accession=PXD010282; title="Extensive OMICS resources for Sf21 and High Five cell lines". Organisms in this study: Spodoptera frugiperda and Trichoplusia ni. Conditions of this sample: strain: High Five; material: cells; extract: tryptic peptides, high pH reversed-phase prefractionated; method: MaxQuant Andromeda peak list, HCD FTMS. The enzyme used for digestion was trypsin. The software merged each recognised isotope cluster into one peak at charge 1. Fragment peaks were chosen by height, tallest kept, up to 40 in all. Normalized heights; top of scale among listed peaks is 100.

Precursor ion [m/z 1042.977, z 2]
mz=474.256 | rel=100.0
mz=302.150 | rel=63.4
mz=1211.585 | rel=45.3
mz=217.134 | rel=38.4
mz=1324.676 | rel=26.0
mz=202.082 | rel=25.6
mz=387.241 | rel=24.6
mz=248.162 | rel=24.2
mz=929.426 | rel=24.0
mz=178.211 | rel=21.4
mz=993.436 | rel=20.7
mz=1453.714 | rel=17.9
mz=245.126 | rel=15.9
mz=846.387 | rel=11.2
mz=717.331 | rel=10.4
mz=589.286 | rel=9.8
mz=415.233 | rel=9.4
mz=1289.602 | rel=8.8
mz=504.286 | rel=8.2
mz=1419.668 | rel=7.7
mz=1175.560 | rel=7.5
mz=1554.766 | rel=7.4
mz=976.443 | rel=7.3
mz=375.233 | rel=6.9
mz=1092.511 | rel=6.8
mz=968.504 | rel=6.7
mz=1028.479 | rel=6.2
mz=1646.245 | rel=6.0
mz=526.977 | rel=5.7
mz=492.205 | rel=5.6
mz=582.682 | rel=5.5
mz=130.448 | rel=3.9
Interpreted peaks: 248.162 [y2], 474.256 [y4], 589.286 [y5], 717.331 [y6], 993.436 [y8], 245.126 [b2], 302.150 [b3], 415.233 [b4], 846.387 [b8], 929.426 [y8-CH4SO], 1175.560 [y10-CH4SO], 1289.602 [y11-CH4SO], 976.443 [b9-NH3], 217.134 [a2], 387.241 [a4]
Candidates, best first:
- PFGLSTENFVM[Oxidation]EQDPETK 99%
Modified residues: oxidation on M11
Molecular formula: C91H137N21O33S
Theoretical neutral mass: 2083.9408 Da
Matched intensity: 64%
Bonds covered: 9 of 17
Neutral mass: 2083.939 Da
Residues the ladder does not order: P1-F2, S5-N8, F9-V10, M11-E12, P15-E16, T17-K18